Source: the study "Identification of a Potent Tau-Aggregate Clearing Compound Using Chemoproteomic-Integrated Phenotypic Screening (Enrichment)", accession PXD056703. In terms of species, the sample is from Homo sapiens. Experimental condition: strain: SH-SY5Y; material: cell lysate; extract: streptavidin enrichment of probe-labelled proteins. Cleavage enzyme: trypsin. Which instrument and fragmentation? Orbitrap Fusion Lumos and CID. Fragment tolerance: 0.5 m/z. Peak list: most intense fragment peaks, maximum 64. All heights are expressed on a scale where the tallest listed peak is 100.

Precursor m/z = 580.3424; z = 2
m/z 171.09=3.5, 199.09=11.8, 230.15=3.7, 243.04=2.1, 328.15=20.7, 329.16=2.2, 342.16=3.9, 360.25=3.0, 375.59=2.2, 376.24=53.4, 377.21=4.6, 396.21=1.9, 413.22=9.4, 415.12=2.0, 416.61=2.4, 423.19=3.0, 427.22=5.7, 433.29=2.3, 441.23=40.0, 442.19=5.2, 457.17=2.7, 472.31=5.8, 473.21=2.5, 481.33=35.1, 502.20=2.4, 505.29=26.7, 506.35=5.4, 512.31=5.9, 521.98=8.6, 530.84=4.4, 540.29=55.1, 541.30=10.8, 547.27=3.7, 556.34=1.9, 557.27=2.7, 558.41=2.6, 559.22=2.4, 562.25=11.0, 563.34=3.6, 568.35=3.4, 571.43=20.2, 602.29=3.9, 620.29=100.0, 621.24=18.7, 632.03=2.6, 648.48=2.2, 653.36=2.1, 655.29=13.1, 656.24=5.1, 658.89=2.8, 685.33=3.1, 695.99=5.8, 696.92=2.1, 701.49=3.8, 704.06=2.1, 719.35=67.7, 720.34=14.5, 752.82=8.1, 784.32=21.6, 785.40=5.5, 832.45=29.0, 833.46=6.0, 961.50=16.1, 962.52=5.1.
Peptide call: VVEIVDEK[+229.1629] (high)
Modified residues: a TMT 6/10/11-plex tag on K8 | Chemical formula: C49[13C]4H91N10[15N]O17 | Calculated monoisotopic mass: 1158.6699 Da | Precursor mass error: +0.3 ppm | Cleavages seen: 7 of 7 | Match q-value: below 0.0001 | Protein: La-related protein 1 (LARP1, Q6PKG0) | Position in protein: 466-473 | Protein's organism: Homo sapiens | Measured neutral mass: 1158.670 Da
Fragment matches: a2 at 171.09 | b2 at 199.09 | b3 at 328.15 | y4 2+ at 360.25 | y1 at 376.24 | y1 13C at 377.21 | a4 at 413.22 | b4-H2O at 423.19 | b4 at 441.23 | b4 13C at 442.19 | y6 2+ at 481.33 | y2 at 505.29 | y2 13C at 506.35 | a5 at 512.31 | y7-H2O 2+ at 521.98 | y7 2+ at 530.84 | b5 at 540.29 | b5 13C at 541.30 | p-H2O 2+ at 571.43 | y3-H2O at 602.29 | y3 at 620.29 | y3 13C at 621.24 | b6 at 655.29 | b6 13C at 656.24 | y4 at 719.35 | y4 13C at 720.34 | b7 at 784.32 | b7 13C at 785.40 | y5 at 832.45 | y5 13C at 833.46 | y6 at 961.50 | y6 13C at 962.52